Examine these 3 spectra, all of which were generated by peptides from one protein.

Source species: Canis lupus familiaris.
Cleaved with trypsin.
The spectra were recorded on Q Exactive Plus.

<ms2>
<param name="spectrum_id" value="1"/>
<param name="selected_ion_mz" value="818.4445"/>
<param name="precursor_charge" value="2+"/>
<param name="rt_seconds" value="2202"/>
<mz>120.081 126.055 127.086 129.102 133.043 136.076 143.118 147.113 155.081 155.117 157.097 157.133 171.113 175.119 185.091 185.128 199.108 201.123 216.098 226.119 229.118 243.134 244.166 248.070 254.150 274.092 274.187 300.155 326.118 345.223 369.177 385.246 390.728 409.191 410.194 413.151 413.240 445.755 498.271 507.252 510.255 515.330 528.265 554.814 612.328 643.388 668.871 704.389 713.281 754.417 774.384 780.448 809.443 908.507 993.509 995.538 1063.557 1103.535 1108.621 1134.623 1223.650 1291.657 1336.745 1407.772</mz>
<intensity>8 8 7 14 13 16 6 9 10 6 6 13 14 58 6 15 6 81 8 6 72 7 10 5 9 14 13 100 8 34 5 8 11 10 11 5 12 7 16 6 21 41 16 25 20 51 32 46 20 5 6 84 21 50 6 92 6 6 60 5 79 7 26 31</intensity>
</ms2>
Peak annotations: 300.16 = b(3), 995.54 = y(9), 780.45 = y(7), 201.12 = a(2), 1223.65 = y(11), 229.12 = b(2), 1108.62 = y(10), 175.12 = y(1), 643.39 = y(6), 908.51 = y(8), 704.39 = y(13)^2, 515.33 = y(5), 345.22 = y(3), 668.87 = y(12)^2, 1407.77 = y(13), 1336.75 = y(12), 554.81 = y(10)^2, 809.44 = prec-18^2, 510.26 = b(5)-18, 612.33 = y(11)^2, 528.27 = b(5), 498.27 = y(9)^2, 185.13 = internal AL, 171.11 = internal VA, 274.19 = y(2), 157.13 = internal AL-28, 413.24 = b(4), 390.73 = y(7)^2, 385.25 = a(4), 216.10 = internal SQ, 1291.66 = b(12), 993.51 = b(9), 143.12 = internal VA-28
Proposed peptides: {"EVALDLSQHQGIAVR": "confident"}

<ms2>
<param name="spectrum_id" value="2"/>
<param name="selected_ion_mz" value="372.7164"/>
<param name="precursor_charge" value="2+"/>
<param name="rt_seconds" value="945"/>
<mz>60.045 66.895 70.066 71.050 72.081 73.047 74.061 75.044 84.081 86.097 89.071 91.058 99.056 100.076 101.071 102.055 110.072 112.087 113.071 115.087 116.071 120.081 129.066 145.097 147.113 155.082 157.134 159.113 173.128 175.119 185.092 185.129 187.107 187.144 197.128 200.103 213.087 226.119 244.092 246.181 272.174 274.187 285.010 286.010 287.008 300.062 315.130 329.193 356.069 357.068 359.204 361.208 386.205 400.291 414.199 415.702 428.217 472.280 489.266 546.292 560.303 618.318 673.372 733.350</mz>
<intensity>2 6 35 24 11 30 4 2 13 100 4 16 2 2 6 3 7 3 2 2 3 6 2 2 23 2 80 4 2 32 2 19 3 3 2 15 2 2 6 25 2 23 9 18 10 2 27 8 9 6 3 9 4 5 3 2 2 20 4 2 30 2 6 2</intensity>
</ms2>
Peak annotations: 86.10 = immonium L/I, 157.13 = a(2), 560.30 = y(5), 315.13 = internal AQD, 246.18 = y(2), 147.11 = y(1), 185.13 = b(2), 200.10 = internal AQ, 84.08 = immonium K-17, 72.08 = immonium V, 361.21 = y(3), 244.09 = internal QD, 101.07 = immonium Q, 489.27 = y(4), 414.20 = internal AQDV, 428.22 = internal LAQD
Proposed peptides: {"ALAQDVK": "probable"}

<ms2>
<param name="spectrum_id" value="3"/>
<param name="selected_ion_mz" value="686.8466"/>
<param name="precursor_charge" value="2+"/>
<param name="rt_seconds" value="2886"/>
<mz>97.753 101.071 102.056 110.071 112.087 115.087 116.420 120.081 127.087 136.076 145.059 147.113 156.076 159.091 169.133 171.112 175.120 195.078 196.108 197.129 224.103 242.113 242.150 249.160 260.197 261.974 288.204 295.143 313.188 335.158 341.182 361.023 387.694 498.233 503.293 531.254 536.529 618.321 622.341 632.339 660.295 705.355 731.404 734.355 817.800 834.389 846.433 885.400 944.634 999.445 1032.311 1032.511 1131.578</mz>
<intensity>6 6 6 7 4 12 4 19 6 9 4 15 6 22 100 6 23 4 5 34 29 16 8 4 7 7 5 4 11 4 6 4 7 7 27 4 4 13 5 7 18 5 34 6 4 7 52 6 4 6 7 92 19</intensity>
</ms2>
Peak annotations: 169.13 = internal PV-28, 1032.51 = y(8), 846.43 = y(7), 197.13 = internal PV, 731.40 = y(6), 224.10 = b(3)-18, 503.29 = y(4), 175.12 = y(1), 159.09 = immonium W, 1131.58 = y(9), 242.11 = b(3), 618.32 = y(5), 313.19 = a(4), 498.23 = internal PVWD, 341.18 = b(4), 288.20 = y(2), 145.06 = b(2), 112.09 = immonium R-17
Proposed peptides: {"GSPVWDLDNTLR": "confident"}

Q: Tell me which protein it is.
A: Sulfhydryl oxidase (QSOX1, A0A8C0PUZ8).

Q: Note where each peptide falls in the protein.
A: ALAQDVK (80-86), EVALDLSQHQGIAVR (200-214), GSPVWDLDNTLR (516-527).

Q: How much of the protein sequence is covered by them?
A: 34 of its 740 residues (5%).